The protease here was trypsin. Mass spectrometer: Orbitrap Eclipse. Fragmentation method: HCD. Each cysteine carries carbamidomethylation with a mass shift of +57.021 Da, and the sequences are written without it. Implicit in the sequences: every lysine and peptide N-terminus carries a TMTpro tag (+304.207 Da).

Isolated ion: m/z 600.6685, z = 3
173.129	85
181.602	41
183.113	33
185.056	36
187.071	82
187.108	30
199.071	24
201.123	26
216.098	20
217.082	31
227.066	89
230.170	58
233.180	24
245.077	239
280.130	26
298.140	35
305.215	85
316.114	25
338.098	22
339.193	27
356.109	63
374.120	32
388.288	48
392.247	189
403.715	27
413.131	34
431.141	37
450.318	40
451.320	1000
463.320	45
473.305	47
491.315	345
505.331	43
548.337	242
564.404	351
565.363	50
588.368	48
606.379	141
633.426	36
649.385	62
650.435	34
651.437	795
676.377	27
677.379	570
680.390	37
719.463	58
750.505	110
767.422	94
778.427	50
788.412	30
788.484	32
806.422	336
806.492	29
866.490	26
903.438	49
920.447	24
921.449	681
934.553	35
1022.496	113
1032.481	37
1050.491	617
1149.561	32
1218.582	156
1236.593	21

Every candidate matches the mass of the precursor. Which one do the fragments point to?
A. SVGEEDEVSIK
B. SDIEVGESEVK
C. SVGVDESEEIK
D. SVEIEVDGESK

It is A, SVGEEDEVSIK. Per candidate, the matched b and y ions number 13 for A, 2 for B, 6 for C and 3 for D.

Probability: 0.99
Assignments: y1+ at 451.320, y3+ at 651.437, b6+ at 921.449, b7+ at 1050.491, b4+ at 677.379, y2+ at 564.404, b2+ at 491.315, b5+ at 806.422, b3+ at 548.337, ED internal at 245.077, b1+ at 392.247, b9-H2O+ at 1218.582, a7+ at 1022.496, y4+ at 750.505, ED-H2O internal at 227.066, SI-CO internal at 173.129, whole tag at 305.215, GE internal at 187.071, EED-H2O internal at 356.109, a4+ at 649.385, a5+ at 778.427, b6-H2O+ at 903.438, b2-H2O+ at 473.305, a2+ at 463.320, b7-H2O+ at 1032.481, GEED internal at 431.141, y3-H2O+ at 633.426, SI-H2O internal at 183.113, EED internal at 374.120, b8+ at 1149.561, ED-CO internal at 217.082, VS internal at 187.108, b5-H2O+ at 788.412, SI internal at 201.123, GEE internal at 316.114, b9+ at 1236.593